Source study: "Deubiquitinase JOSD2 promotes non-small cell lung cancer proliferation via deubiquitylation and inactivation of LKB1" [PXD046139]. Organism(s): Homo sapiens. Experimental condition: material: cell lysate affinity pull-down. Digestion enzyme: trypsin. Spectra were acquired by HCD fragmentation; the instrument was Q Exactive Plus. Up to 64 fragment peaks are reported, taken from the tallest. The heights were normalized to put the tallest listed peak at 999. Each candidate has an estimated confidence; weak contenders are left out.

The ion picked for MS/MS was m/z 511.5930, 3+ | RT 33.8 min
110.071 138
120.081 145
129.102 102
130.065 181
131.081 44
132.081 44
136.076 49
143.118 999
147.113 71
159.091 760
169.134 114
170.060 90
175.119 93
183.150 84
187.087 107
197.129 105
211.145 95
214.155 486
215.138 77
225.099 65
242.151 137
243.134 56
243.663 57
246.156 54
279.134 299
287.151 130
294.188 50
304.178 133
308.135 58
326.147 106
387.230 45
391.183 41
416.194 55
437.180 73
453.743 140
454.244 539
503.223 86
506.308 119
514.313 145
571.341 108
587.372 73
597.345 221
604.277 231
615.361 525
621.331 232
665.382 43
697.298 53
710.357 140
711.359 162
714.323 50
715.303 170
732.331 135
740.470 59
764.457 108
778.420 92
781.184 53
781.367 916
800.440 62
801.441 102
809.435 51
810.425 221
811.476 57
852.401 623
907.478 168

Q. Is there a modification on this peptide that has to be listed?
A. No, none.

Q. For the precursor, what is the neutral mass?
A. Take the m/z, subtract 1.00728, multiply what remains by 3, and you get 1531.757 Da.

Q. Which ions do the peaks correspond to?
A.
y2 +PY	279.134
y3 +H	416.194
y4 +S	503.223
y5 +T	604.277
y6 +Q	732.331
b2 +FR	304.178
b4 +PL	514.313
b5 +T	615.361
b6 +W	801.441
y6-H2O	714.323
y6-NH3	715.303
b2-NH3	287.151
b5-H2O	597.345
internal TSH-H2O	308.135
internal TSH	326.147
imm. H	110.071
imm. F	120.081
imm. Y	136.076
imm. W	159.091

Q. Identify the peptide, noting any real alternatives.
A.
1. FRPLTWQTSHPY [near certain, 99%]

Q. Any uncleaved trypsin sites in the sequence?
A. No missed sites.

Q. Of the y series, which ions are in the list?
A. y2, y3, y4, y5 and y6.